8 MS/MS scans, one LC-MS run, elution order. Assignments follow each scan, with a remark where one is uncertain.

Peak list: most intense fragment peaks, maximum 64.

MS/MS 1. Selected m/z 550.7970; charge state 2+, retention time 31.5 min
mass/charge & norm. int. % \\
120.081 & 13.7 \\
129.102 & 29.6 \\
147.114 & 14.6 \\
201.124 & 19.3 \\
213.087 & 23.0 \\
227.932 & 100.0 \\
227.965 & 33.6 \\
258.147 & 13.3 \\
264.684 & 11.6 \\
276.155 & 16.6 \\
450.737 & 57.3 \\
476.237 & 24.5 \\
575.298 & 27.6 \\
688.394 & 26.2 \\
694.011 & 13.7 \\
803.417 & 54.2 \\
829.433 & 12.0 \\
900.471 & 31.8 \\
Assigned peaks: y1-H2O at 129.102 | y1 at 147.114 | b2 at 201.124 | int PD at 213.087 | y2-H2O at 258.147 | y2 at 276.155 | y8²⁺ at 450.737 | y4 at 476.237 | y6 at 688.394 | y7 at 803.417 | y8 at 900.471
Call: LSPDIVAEQ[+0.9840]K (99%)
Formula: C48H81N11O18

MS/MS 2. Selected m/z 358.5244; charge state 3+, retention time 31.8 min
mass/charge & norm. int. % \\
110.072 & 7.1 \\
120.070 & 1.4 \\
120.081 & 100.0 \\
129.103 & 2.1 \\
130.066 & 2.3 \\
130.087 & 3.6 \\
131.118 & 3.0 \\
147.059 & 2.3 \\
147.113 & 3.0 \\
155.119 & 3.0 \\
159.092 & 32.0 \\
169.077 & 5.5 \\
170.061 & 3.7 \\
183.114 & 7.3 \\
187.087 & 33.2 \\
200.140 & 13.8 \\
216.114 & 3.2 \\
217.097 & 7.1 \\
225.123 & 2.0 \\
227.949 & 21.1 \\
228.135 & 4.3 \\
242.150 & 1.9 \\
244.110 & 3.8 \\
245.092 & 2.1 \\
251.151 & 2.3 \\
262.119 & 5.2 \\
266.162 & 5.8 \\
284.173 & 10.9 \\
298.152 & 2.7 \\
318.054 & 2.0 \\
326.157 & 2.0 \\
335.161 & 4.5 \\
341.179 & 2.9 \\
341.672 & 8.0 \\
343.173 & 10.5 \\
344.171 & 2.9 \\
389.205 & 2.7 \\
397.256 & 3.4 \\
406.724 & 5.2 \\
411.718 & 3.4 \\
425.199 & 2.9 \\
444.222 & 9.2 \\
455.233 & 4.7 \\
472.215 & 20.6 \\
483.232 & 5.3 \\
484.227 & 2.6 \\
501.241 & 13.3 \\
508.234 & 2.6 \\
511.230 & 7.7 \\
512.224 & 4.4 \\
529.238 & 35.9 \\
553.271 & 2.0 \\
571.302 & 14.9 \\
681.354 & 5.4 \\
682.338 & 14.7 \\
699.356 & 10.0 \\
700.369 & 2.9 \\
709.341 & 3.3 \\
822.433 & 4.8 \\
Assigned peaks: immonium H at 110.072 | immonium F at 120.081 | y1-H2O at 129.103 | y1-NH3 at 130.087 | y1 at 147.113 | b2-H2O at 244.110 | b2-NH3 at 245.092 | b2 at 262.119 | y2-H2O at 266.162 | y2 at 284.173 | y5-NH3²⁺ at 341.672 | y3 at 397.256 | y6²⁺ at 406.724 | int C[+71.0371]LH at 425.199 | y7-NH3²⁺ at 455.233 | y4 at 571.302 | y5-NH3 at 682.338 | y5 at 699.356
Call: FNLQC[+71.0371]LHK (90%)
Formula: C48H76N14O12S
Protein's organism: Heterocephalus glaber

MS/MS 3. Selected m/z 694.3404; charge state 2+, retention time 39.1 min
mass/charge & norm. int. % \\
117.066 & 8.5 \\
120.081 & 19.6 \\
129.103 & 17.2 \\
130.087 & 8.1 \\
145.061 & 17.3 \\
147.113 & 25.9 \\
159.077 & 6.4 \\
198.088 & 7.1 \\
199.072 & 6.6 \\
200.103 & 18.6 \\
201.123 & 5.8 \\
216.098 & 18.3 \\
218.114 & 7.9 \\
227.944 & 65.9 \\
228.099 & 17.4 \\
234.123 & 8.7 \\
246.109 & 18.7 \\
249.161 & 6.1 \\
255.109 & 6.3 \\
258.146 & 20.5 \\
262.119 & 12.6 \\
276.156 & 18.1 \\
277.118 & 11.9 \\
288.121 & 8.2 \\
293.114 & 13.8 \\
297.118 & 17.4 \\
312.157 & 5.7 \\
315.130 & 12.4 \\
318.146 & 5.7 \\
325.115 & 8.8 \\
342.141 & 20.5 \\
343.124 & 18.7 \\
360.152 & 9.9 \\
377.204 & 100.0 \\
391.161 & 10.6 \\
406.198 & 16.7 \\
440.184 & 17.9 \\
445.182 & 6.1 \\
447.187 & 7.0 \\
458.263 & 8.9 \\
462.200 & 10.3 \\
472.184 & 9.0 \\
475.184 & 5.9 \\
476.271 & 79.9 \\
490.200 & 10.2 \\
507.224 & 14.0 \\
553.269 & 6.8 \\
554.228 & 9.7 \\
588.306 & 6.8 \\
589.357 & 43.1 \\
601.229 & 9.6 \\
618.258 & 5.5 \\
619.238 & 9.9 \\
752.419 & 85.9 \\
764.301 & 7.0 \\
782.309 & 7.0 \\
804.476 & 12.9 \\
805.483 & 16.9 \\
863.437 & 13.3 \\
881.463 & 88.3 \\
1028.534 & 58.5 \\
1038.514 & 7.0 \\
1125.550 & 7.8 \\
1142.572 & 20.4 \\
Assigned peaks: a2 at 117.066 | immonium F at 120.081 | y1-H2O at 129.103 | y1-NH3 at 130.087 | b2 at 145.061 | y1 at 147.113 | int GT at 159.077 | int TN-H2O at 198.088 | int VT at 201.123 | int TN at 216.098 | a3 at 218.114 | b3-H2O at 228.099 | int NF-CO at 234.123 | b3 at 246.109 | y2-H2O at 258.146 | int NF at 262.119 | y2 at 276.156 | int FE at 277.118 | int EY at 293.114 | b4-H2O at 342.141 | b4-NH3 at 343.124 | b4 at 360.152 | y3 at 377.204 | int NFE at 391.161 | int EYI at 406.198 | int FEY at 440.184 | y4-H2O at 458.263 | y4 at 476.271 | b5 at 507.224 | int FEYI at 553.269 | int NFEY at 554.228 | y5 at 589.357 | b6-H2O at 618.258 | b6-NH3 at 619.238 | y6 at 752.419 | y7 at 881.463 | y8 at 1028.534 | y9-NH3 at 1125.550 | y9 at 1142.572
Call: SGTNFEYIVTEK (99%)
Formula: C62H94N14O22
Specificity: one end was not made by the enzyme

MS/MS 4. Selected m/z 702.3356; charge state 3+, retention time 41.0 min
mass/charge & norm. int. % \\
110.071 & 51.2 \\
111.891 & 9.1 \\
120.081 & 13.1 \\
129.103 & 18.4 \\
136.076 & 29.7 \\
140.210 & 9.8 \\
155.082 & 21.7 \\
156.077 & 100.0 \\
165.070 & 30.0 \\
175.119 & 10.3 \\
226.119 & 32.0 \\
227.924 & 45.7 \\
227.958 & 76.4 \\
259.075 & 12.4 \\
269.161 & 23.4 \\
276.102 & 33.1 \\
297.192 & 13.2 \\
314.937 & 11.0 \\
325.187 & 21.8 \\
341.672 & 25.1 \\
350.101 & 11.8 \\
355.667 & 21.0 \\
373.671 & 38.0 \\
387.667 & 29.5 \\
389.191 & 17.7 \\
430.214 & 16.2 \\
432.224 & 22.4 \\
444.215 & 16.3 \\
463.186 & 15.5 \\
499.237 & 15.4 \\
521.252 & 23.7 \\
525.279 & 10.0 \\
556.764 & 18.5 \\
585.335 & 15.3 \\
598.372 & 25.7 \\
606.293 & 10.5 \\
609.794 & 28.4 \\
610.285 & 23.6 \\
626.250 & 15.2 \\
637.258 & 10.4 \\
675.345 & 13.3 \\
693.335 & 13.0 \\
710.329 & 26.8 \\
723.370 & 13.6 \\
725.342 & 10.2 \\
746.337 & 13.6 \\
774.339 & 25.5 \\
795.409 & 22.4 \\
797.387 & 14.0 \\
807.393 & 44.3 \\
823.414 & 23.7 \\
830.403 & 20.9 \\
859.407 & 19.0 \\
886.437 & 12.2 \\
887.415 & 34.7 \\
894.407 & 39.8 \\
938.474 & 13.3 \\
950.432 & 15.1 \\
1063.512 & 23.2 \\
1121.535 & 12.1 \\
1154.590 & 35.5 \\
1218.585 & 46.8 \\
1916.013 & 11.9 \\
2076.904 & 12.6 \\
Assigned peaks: immonium H at 110.071 | immonium Y at 136.076 | y1 at 156.077 | int PGA at 226.119 | y2 at 269.161 | int PGAV at 325.187 | int SDM[+15.9949] at 350.101 | b6²⁺ at 387.667 | y3 at 432.224 | b7²⁺ at 444.215 | int SDM[+15.9949]I at 463.186 | b9²⁺ at 521.252 | b10²⁺ at 556.764 | b11²⁺ at 606.293 | y11²⁺ at 609.794 | b5 at 637.258 | a6 at 746.337 | b6 at 774.339 | y7-CH4SO at 830.403 | b7 at 887.415 | y7 at 894.407 | y10 at 1121.535 | y11-CH4SO at 1154.590 | y11 at 1218.585
Call: MQIM[+31.9898]THLPGAVSDM[+15.9949]IYIH (50%) / M[+31.9898]QIMTHLPGAVSDM[+15.9949]IYIH (40%)
The site of the modification is ambiguous.
Protein's organism: Heterocephalus glaber

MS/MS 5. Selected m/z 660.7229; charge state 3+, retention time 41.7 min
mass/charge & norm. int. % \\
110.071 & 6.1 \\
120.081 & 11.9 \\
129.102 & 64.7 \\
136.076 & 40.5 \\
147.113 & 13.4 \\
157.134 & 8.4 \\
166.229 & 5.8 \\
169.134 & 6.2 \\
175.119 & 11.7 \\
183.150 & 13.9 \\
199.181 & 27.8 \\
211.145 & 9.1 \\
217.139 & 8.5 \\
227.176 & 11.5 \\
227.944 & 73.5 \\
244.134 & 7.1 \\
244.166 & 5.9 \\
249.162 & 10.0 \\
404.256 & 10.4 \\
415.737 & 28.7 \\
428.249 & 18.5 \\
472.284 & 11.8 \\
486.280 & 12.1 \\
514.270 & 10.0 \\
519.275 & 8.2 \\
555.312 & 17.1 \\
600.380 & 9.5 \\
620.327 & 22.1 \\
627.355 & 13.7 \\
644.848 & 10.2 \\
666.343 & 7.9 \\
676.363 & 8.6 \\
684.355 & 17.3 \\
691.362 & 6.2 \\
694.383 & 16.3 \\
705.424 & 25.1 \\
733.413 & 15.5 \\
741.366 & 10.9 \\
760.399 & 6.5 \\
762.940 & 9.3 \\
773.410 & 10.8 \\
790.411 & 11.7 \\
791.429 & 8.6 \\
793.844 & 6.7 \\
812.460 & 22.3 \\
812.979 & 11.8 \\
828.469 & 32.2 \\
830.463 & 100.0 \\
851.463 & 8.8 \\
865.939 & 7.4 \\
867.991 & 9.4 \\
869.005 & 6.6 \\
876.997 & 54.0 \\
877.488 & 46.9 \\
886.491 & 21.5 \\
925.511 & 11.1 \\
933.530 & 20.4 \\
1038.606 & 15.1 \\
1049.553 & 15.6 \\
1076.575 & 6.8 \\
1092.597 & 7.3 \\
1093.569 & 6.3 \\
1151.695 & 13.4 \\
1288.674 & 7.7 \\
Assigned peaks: y1 at 175.119 | a2 at 199.181 | b2 at 227.176 | y4 at 472.284 | y5 at 600.380 | b6-H2O at 666.343 | b6 at 684.355 | y12²⁺ at 705.424 | y13²⁺ at 762.940 | y14²⁺ at 812.460 | y7 at 828.469 | y15-H2O²⁺ at 867.991 | y15²⁺ at 876.997 | y16²⁺ at 933.530 | b9 at 1038.606 | b10 at 1151.695
Call: LLEVDNRVVLPMKTPVR isolated at M+1 (99%)
Formula: C88H155N25O24S
Protein's organism: Heterocephalus glaber

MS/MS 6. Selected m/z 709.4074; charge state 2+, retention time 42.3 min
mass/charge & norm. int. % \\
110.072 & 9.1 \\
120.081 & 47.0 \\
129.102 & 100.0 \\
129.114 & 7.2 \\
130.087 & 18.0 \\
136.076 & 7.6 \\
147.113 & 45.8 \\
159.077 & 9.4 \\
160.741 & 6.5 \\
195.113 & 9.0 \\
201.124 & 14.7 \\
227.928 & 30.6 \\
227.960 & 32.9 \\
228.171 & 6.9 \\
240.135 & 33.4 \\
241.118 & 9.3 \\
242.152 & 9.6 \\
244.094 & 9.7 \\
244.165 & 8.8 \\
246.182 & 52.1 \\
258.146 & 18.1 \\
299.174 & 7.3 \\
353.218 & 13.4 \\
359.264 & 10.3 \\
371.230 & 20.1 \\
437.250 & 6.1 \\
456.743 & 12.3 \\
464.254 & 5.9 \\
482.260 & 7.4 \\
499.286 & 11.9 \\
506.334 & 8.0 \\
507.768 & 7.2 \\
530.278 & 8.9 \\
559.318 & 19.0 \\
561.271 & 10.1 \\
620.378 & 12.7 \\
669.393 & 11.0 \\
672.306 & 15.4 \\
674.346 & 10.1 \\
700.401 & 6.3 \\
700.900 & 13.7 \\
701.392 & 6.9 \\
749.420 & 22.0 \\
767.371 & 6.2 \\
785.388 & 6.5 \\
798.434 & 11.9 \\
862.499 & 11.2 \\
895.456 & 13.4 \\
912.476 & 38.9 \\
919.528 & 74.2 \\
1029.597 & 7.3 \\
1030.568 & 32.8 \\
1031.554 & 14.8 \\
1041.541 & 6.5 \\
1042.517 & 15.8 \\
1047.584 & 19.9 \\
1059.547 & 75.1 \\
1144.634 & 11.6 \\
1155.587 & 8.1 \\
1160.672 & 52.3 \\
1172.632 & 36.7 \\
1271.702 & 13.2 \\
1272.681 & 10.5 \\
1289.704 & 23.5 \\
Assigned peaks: immonium F at 120.081 | y1-H2O at 129.102 | y1-NH3 at 130.087 | y1 at 147.113 | y2-H2O at 228.171 | b2-H2O at 240.135 | b2-NH3 at 241.118 | int LQ at 242.152 | int EN at 244.094 | y2 at 246.182 | b2 at 258.146 | int LQG at 299.174 | b3-H2O at 353.218 | y3 at 359.264 | b3 at 371.230 | b8²⁺ at 456.743 | b4-NH3 at 482.260 | b4 at 499.286 | y4 at 506.334 | b9²⁺ at 530.278 | y5 at 620.378 | b6 at 669.393 | prec-H2O²⁺ at 700.401 | prec-NH3²⁺ at 700.900 | y6 at 749.420 | b7 at 798.434 | y7 at 862.499 | b8-NH3 at 895.456 | b8 at 912.476 | y8 at 919.528 | a9 at 1031.554 | b9-H2O at 1041.541 | b9-NH3 at 1042.517 | y9 at 1047.584 | b9 at 1059.547 | a10 at 1144.634 | y10 at 1160.672 | b10 at 1172.632 | b11 at 1271.702 | y11-NH3 at 1272.681 | y11 at 1289.704
Call: KELQGLENFIVK (99%)
Formula: C65H108N16O19
Specificity: one end was not made by the enzyme

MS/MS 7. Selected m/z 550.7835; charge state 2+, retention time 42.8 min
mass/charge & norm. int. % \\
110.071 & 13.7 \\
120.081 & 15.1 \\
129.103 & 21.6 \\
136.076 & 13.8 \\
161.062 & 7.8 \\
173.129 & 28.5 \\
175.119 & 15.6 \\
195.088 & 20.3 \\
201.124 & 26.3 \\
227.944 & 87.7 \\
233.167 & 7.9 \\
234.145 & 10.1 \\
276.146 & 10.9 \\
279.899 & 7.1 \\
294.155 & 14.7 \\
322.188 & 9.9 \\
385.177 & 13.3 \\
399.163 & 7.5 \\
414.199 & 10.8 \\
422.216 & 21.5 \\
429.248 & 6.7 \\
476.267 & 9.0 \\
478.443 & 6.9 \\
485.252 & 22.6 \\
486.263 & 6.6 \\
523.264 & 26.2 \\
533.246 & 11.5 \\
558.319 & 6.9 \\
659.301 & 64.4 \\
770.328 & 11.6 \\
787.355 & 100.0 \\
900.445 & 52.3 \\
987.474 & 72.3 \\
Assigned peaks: immonium F at 120.081 | immonium Y at 136.076 | a2 at 173.129 | y1 at 175.119 | b2 at 201.124 | y2 at 322.188 | y3 at 485.252 | y4 at 659.301 | y5-NH3 at 770.328 | y5 at 787.355 | y6 at 900.445 | y7 at 987.474
Call: LSIQC[+71.0371]YFR (90%)
Formula: C50H77N13O13S
Protein's organism: Heterocephalus glaber

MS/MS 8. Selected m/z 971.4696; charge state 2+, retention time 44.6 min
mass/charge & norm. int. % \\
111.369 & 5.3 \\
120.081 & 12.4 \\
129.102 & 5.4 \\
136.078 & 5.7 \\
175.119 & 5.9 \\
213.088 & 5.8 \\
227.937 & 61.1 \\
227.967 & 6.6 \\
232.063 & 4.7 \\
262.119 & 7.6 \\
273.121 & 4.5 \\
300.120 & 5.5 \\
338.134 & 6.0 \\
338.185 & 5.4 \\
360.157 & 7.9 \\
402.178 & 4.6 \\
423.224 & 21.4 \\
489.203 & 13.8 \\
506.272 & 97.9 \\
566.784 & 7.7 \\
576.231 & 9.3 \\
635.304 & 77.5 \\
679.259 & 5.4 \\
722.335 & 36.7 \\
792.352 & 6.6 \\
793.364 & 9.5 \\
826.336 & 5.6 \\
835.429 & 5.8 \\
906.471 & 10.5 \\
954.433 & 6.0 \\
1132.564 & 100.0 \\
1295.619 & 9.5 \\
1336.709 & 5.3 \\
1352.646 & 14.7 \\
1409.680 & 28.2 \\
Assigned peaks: immonium F at 120.081 | immonium Y at 136.078 | y1 at 175.119 | int DP at 213.088 | b2 at 262.119 | int NTG at 273.121 | y2 at 338.185 | b4-H2O at 402.178 | y4 at 506.272 | y10²⁺ at 566.784 | y7 at 835.429 | y8 at 906.471 | y10 at 1132.564 | y11 at 1295.619 | y12 at 1352.646 | y13 at 1409.680
Call: FNTGLGGYPEALTDPAYR (99%)
Formula: C88H128N22O28
Specificity: one end was not made by the enzyme

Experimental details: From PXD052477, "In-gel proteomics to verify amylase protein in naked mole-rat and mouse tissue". The study's record names Mus musculus and Heterocephalus glaber. Experimental condition: extract: in-gel tryptic digest. The protein sample was treated with trypsin for digestion. Instrument used: Orbitrap Exploris 480. Fragmentation used: HCD.